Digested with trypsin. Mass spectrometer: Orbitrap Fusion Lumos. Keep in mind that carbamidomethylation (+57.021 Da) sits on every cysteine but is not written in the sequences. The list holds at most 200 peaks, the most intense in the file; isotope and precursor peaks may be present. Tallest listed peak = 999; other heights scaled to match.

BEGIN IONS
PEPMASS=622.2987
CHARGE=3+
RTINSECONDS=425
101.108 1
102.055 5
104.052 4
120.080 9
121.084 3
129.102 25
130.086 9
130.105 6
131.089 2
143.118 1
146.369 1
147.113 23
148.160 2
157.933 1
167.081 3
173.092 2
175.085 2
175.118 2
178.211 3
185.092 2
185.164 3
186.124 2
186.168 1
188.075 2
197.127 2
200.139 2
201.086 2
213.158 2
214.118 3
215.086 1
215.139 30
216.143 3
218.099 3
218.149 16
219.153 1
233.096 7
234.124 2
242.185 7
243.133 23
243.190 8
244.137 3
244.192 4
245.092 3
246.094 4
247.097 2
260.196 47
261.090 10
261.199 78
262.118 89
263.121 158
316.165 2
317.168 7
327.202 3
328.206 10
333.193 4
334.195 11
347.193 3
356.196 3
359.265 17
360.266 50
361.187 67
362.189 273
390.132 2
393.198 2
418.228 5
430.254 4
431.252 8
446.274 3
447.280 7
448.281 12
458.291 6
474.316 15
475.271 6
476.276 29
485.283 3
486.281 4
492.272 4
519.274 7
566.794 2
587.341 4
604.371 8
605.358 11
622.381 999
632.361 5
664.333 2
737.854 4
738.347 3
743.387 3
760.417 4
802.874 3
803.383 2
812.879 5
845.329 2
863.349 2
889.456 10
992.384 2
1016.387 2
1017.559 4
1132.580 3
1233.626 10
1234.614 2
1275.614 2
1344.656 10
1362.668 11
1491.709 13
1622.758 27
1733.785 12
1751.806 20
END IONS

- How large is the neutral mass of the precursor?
  1863.874 Da, i.e. (m/z − 1.00728) × 3.

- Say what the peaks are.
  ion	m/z
imm(K)	101.108
imm(E)	102.055
imm(M)	104.052
y_1-H2O+	129.102
y_1-NH3+	130.086
y_1-H2O+ 13C	130.105
y_1-NH3+ 13C	131.089
y_1+	147.113
y_2-H2O+	200.139
a_2+	215.139
a_2+ 13C	216.143
y_2+	218.149
y_2+ 13C	219.153
b_2+	243.133
b_2+ 13C	244.137
y_3+	347.193
y_4+	418.228
y_5+	519.274
y_10++	566.794
y_6+	632.361
y_13-NH3++	737.854
y_7-NH3+	743.387
y_7+	760.417
y_14-H2O++	802.874
y_8+	889.456
y_9+	1017.559
y_10+	1132.580
y_11+	1233.626
y_12-H2O+	1344.656
y_12+	1362.668
y_13+	1491.709
y_14+	1622.758
y_15-H2O+	1733.785
y_15+	1751.806

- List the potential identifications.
  IEMEETDKEQLTAEAK [firm, 99%]

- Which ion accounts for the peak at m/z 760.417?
  m/z 760.417: y_7+, the last 7 residues (QLTAEAK), charge 1+.

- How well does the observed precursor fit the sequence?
  The calculated value is m/z 622.2997, and the resulting error is -1.6 ppm.

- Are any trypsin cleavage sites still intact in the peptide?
  1 altogether: after K8.

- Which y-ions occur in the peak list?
  y1, y2, y3, y4, y5, y6, y7, y8, y9, y10, y11, y12, y13, y14 and y15.